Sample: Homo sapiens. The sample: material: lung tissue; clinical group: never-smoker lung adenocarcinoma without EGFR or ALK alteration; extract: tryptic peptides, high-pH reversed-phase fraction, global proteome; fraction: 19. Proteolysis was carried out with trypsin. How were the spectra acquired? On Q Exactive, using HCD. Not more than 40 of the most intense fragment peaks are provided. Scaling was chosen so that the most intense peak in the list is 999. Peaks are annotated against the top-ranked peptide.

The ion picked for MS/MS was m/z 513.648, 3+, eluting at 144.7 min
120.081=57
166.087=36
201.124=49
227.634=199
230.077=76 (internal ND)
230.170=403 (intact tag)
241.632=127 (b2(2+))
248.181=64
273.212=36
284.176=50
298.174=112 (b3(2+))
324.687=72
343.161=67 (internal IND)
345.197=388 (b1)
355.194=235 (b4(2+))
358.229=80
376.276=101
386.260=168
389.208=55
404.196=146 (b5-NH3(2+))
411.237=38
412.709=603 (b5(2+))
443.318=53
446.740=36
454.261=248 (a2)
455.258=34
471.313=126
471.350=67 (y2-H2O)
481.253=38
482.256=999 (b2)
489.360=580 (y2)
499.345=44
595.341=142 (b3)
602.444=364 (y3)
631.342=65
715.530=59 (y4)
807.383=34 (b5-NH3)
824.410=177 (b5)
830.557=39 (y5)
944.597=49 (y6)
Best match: [TMT6plex]-DHINDIIK[TMT6plex]I
Est. probability: 0.99
Modifications: a TMT 6/10/11-plex tag on the N-terminus and a TMT 6/10/11-plex tag on K8 | Formula: C64[13C]8H121N15[15N]2O19 | Monoisotopic mass: 1537.9234 Da | Share of listed intensity explained: 78% | Bond coverage: 7 of 8 | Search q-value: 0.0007 | From protein: Ras GTPase-activating-like protein IQGAP1 (IQGAP1, P46940) | Measured neutral mass: 1537.922 Da | Cleavage: one end was not made by the enzyme | Residues the ladder does not order: K8-I9